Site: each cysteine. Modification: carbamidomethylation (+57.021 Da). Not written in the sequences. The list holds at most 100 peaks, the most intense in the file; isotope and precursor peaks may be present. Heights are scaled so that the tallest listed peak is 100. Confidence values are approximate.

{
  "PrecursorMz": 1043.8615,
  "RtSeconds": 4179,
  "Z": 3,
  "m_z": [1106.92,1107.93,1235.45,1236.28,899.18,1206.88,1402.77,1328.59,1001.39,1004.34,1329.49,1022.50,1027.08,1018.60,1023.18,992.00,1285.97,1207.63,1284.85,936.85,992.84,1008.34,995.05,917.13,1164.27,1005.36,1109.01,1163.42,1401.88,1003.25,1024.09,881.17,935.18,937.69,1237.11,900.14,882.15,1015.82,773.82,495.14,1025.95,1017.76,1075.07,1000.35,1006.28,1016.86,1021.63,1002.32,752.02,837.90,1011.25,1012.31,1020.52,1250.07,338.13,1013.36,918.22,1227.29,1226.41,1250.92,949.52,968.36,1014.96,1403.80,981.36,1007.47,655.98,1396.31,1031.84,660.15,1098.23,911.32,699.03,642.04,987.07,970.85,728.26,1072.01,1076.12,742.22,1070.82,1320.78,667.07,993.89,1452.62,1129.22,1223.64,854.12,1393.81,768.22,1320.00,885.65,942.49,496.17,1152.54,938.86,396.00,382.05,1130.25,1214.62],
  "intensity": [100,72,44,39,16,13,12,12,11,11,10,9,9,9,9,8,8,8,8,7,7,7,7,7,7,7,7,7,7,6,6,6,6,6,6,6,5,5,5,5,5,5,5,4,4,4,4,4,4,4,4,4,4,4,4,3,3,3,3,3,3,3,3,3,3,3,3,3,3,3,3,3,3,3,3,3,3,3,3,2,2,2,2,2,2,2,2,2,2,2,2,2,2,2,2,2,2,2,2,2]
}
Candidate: IGGVFSVGSIPDQPTGAPIHLATSVM(ox)GADYR [99%]
Elemental formula: C138H217N37O44S | Monoisotopic mass: 3128.5601 Da | Matched intensity: 28% | Backbone bonds with an ion: 8 of 30 | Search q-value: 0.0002 | Observed mass: 3128.563 Da
Explained peaks: y2+ at 338.13, y6+ at 728.26, y19-H2O++ at 992.00, y19++ at 1001.39, b21++ at 1022.50, y21++ at 1106.92, y23++ at 1206.88, y24++ at 1235.45, y26++ at 1328.59

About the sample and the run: The proteins underwent trypsin digestion. Frag. method: CID. Expect fragment mass errors of up to 0.5 m/z.